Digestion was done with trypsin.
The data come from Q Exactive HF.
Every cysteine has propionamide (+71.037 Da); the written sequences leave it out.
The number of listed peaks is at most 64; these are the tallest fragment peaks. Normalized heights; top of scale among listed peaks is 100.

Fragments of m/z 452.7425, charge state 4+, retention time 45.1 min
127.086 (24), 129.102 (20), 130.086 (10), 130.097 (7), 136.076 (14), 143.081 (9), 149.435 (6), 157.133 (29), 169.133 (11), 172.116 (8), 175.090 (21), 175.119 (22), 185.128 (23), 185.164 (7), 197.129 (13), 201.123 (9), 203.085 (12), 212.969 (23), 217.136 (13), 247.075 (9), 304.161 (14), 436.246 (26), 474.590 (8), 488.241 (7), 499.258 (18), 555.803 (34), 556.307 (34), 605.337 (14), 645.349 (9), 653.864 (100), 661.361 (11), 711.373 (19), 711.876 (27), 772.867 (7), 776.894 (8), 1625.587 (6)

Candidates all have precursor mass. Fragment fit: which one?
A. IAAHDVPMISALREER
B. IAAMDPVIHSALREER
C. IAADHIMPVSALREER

B = IAAMDPVIHSALREER.

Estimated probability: 0.99
Explained peaks:
- y(1), 175.119
- y(2), 304.161
- y(8)++, 499.258
- y(9)++, 555.803
- y(10)++, 605.337
- y(11)++, 653.864
- y(11)+++, 436.246
- y(12)++, 711.373
- y(12)+++, 474.590
- y(13)++, 776.894
- b(2), 185.128
- y(11)-NH3++, 645.349
- a(2), 157.133
- internal-AA, 143.081
- internal-PV-CO, 169.133
- internal-AM-CO, 175.090
- internal-PV, 197.129
- internal-AM, 203.085
- internal-MD, 247.075
- y(9)++ M+1, 556.307
- y(12)++ M+1, 711.876